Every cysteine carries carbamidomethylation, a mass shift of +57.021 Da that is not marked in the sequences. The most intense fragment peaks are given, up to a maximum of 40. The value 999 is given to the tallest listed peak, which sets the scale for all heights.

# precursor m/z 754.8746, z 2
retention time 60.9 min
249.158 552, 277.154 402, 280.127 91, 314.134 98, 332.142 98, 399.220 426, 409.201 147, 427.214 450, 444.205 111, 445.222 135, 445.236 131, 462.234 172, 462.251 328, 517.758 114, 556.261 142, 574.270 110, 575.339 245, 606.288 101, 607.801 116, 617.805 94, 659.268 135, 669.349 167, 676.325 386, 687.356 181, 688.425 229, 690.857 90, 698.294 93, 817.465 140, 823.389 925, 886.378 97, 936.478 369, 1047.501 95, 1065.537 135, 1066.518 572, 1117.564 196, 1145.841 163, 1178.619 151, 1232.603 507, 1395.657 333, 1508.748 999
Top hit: LYN[+0.9840]GDQELIDISK (99%)
Modified residues: deamidation on N3
Chemical formula: C66H105N15O25
Calculated monoisotopic mass: 1507.7406 Da
Precursor error: -3.9 ppm
Explained intensity: 43%
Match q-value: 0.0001
Order not shown by the fragments: G4-Q6, D10-K13
Peak labels: 249.158 [a(2)], 277.154 [b(2)], 445.236 [y(4)-NH3], 462.251 [y(4)], 575.339 [y(5)], 607.801 [y(11)-H2O++], 688.425 [y(6)], 817.465 [y(7)], 1047.501 [b(9)], 1117.564 [y(10)], 1232.603 [y(11)], 1395.657 [y(12)], 1508.748 [p]

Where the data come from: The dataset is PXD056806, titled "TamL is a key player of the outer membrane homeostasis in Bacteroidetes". The analysed material came from Flavobacterium johnsoniae. For digestion, trypsin was used. Measured on timsTOF Pro.